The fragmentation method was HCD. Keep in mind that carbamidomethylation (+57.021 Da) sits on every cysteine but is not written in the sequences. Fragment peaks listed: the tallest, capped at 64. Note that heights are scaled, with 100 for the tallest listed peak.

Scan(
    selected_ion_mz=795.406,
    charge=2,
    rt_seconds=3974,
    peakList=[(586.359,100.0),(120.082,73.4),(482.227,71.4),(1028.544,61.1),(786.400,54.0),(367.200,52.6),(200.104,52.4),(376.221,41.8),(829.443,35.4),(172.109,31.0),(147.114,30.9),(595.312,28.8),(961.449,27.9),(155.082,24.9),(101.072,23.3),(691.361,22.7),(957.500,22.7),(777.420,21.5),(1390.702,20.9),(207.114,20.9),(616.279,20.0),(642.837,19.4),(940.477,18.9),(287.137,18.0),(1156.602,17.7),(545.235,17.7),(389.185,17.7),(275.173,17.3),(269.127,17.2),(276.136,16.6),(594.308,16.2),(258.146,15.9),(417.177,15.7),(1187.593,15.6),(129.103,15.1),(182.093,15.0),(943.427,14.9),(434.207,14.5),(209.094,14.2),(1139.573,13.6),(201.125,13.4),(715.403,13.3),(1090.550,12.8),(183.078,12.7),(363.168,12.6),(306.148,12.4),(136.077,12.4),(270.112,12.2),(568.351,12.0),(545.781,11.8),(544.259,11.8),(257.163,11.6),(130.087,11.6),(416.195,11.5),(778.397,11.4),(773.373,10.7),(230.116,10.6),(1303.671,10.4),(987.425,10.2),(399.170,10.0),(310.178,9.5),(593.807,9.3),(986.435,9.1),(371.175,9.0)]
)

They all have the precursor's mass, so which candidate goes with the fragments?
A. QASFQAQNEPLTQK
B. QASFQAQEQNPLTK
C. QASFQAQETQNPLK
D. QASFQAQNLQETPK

A.

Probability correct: 99%
Assignments: 147.114 y1, 275.173 y2, 376.221 y3, 586.359 y5, 715.403 y6, 829.443 y7, 957.500 y8, 1028.544 y9, 1156.602 y10, 1303.671 y11, 1390.702 y12, 200.104 b2, 287.137 b3, 434.207 b4, 129.103 y1-H2O, 130.087 y1-NH3, 257.163 y2-H2O, 258.146 y2-NH3, 568.351 y5-H2O, 940.477 y8-NH3, 1139.573 y10-NH3, 182.093 b2-H2O, 183.078 b2-NH3, 269.127 b3-H2O, 270.112 b3-NH3, 416.195 b4-H2O, 417.177 b4-NH3, 544.259 b5-H2O, 545.235 b5-NH3, 616.279 b6-NH3, 986.435 b9-H2O, 987.425 b9-NH3, 101.072 a1, 172.109 a2, 786.400 prec-H2O++, 230.116 int(TQ), 276.136 int(FQ), 306.148 int(ASF), 363.168 int(SFQ), 120.082 immonium F